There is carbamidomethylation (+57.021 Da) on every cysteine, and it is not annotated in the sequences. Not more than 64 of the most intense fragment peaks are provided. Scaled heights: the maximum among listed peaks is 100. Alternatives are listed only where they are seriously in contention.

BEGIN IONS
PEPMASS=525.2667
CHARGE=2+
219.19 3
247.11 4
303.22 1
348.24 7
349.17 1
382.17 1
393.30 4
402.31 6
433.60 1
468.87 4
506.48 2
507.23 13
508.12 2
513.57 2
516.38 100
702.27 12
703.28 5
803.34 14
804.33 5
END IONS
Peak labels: [(702.27, "y7"), (803.34, "y8"), (402.31, "y8(2+)"), (247.11, "b2"), (348.24, "b3"), (393.30, "y8-H2O(2+)"), (219.19, "a2"), (516.38, "prec-H2O(2+)"), (804.33, "y8 M+1")]
Best match: VFTPDGNATK
Conf.: fairly high, 90%
Mods: none
Calculated mass: 1048.5189 Da
Error: -0.1 ppm
Backbone bonds with an ion: 2 of 9
Protein match: Lipoxygenase (KP509_04G085300, A0A8T2V210)
Protein positions: 590-599
Taxon: Ceratopteris richardii
Measured neutral mass: 1048.519 Da

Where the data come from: Species sampled: Ceratopteris richardii. The proteins were cleaved with trypsin. Spectra from Orbitrap Fusion. Fragment m/z values are accurate only to about 0.5.